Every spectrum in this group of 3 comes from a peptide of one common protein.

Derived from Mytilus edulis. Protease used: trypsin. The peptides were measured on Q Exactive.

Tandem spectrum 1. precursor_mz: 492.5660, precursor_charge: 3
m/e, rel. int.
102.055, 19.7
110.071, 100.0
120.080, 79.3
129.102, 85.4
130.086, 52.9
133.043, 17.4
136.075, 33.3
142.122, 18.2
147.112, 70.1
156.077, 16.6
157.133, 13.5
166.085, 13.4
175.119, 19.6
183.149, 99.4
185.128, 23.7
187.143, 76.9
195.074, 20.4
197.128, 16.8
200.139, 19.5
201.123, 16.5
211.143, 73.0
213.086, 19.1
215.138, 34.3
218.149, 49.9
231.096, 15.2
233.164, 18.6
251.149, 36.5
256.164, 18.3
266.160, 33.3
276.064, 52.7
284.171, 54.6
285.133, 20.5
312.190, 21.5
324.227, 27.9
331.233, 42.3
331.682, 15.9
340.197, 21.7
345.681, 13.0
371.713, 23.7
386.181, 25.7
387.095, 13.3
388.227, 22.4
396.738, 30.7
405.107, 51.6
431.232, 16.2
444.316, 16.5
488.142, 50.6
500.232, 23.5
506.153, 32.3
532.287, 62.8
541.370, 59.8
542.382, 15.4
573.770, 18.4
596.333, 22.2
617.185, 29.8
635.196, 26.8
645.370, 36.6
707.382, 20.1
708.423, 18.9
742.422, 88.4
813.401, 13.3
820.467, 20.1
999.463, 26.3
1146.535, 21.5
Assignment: C[+57.0215]DETEVPITFHK
Assignment confidence: 99%
Fragment matches: 110.07 H immonium, 742.42 y6, 129.10 y1-H2O, 120.08 F immonium, 147.11 y1, 532.29 y4, 284.17 y2, 130.09 y1-NH3, 276.06 b2, 405.11 b3, 488.14 b4-H2O, 645.37 y5, 266.16 y2-H2O, 506.15 b4, 617.19 b5-H2O, 635.20 b5, 386.18 int(TFH), 371.71 y6²⁺, 312.19 int(PIT), 102.06 E immonium, 133.04 a1, 387.10 b3-H2O

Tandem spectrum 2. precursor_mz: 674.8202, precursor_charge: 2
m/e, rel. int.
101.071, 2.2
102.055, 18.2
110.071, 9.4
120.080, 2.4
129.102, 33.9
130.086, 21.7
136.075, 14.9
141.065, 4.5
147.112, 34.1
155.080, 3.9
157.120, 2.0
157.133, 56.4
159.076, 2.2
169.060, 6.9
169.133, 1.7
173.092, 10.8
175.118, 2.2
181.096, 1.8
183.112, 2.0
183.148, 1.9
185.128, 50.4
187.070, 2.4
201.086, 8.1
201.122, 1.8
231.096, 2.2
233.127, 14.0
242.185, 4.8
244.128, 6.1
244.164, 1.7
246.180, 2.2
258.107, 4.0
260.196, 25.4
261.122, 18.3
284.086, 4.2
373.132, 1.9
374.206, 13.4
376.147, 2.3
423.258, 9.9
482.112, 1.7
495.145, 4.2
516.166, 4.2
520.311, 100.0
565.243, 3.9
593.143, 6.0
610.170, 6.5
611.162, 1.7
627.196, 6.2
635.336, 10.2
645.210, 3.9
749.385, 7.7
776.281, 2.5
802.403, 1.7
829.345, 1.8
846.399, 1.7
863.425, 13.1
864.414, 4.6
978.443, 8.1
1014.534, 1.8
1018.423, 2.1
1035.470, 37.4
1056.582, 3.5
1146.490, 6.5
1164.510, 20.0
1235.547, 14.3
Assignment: LAEGDNNDPYLK
Assignment confidence: 99%
Fragment matches: 520.31 y4, 157.13 a2, 185.13 b2, 1035.47 y9, 147.11 y1, 129.10 y1-H2O, 260.20 y2, 130.09 y1-NH3, 1164.51 y10, 261.12 int(PY), 102.06 E immonium, 136.08 Y immonium, 1235.55 y11, 233.13 int(PY-CO), 374.21 int(PYL), 863.43 y7, 173.09 int(AE-CO), 635.34 y5, 423.26 y3, 978.44 y8, 201.09 int(AE), 749.39 y6, 169.06 int(EG-H2O), 242.19 y2-H2O, 258.11 int(AEG), 187.07 int(EG), 376.15 int(DPY), 159.08 int(EG-CO), 373.13 int(AEGD), 846.40 y7-NH3

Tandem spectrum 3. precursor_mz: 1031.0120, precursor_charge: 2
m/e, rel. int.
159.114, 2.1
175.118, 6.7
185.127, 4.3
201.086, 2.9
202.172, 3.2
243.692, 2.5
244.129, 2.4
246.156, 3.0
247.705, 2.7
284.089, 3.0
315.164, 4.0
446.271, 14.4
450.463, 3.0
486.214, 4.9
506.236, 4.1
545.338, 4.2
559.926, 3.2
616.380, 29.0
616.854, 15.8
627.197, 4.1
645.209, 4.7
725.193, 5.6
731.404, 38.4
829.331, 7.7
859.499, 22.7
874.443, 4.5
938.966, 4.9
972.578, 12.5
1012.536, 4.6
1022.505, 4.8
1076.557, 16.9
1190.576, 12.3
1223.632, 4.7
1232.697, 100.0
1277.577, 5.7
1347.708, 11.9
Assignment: LAEGDNNDPYLKDAVSIAR
Assignment confidence: 99%
Fragment matches: 1232.70 y11, 731.40 y7, 616.38 y6, 859.50 y8, 616.85 y11²⁺, 446.27 y4, 972.58 y9, 1347.71 y12, 829.33 b8, 175.12 y1, 486.21 b5, 938.97 y17²⁺, 1022.51 parent-NH3²⁺, 874.44 y16²⁺, 185.13 b2, 545.34 y5, 315.16 int(KDA), 246.16 y2, 201.09 int(AE), 244.13 int(KD)

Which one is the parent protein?
CYP3A (MEDL_13634, A0A8S3QVL4).

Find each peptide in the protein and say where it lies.
LAEGDNNDPYLK (107-118), LAEGDNNDPYLKDAVSIAR (107-125), CDETEVPITFHK (483-494).

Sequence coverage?
Coverage = 31/577 residues = 5%.